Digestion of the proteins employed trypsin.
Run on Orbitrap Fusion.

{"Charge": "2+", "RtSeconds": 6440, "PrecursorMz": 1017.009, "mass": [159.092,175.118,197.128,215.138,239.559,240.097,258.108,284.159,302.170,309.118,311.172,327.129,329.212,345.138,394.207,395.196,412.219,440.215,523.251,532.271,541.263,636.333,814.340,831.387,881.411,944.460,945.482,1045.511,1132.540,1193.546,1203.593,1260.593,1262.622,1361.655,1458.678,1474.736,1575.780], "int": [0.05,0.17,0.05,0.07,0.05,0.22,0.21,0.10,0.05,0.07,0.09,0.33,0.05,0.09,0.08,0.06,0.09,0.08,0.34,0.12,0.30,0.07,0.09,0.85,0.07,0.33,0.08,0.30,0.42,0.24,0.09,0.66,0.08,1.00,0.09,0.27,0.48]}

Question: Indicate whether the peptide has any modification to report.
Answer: No, there is none to report.

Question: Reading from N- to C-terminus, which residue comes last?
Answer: Arginine (R)

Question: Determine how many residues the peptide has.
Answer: 19 residues in total.

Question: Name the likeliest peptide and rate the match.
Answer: EQSITITGASTLPSDEVER [99%]

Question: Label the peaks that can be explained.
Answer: [(175.12, "y1"), (197.13, "IT-18 internal"), (215.14, "IT internal"), (240.10, "b2-18"), (258.11, "b2"), (284.16, "SIT-18 internal"), (302.17, "SIT internal"), (327.13, "b3-18"), (345.14, "b3"), (440.22, "b4-18"), (532.27, "y4"), (541.26, "b5-18"), (831.39, "y7"), (944.46, "y8"), (1045.51, "y9"), (1132.54, "y10"), (1203.59, "y11"), (1260.59, "y12"), (1361.66, "y13"), (1474.74, "y14"), (1575.78, "y15")]

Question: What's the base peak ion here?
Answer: m/z 1361.655 is assigned as y13, that is, the last 13 residues (TGASTLPSDEVER), charge 1+.

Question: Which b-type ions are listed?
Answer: b2 and b3.

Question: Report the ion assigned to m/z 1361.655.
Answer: m/z 1361.655 is due to y13, that is, the last 13 residues (TGASTLPSDEVER), charge 1+.